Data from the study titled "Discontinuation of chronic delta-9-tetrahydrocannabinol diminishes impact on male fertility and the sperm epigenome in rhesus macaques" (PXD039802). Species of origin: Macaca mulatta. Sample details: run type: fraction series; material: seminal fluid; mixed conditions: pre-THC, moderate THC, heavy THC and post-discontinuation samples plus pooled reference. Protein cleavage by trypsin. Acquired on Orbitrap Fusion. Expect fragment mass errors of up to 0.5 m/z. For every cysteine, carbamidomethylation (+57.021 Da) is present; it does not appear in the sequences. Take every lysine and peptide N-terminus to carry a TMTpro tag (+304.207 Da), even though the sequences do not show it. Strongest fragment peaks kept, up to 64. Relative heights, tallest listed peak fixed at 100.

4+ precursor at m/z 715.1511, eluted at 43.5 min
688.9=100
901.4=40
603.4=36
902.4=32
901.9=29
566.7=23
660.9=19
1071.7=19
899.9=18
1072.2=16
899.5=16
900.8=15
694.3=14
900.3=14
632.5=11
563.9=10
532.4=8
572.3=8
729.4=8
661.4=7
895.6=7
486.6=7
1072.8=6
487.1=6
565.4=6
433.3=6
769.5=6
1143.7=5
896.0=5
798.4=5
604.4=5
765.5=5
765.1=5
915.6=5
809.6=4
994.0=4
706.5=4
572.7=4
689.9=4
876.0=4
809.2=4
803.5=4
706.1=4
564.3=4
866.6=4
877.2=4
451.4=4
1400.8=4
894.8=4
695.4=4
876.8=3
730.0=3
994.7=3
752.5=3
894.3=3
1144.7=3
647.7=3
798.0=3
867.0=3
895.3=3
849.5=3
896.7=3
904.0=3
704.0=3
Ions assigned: 603.4 b(3) | 660.9 y(6)++ | 1071.7 y(13)++ | 694.3 y(3) | 632.5 y(5)++ | 532.4 b(2) | 565.4 y(2) | 769.5 b(11)++ | 1143.7 b(8) | 604.4 b(3) 13C | 915.6 y(10)++ | 866.6 b(13)++ | 451.4 y(1) | 1400.8 b(10) | 695.4 y(3) 13C | 1144.7 b(8) 13C | 798.0 b(12)++
Best hit: QVAIPSQDQEHGHKENK
Certainty: very high
Next best: none close
Monoisotopic mass: 2856.5664 Da | Precursor mass error: +3.1 ppm | Explained intensity: 25% | Bond coverage: 12 of 16 | Source protein: Semenogelin-2 (SEMG2, Q95196) | Position in protein: 513-529 | Protein's organism: Macaca mulatta | Termini: one end was not made by the enzyme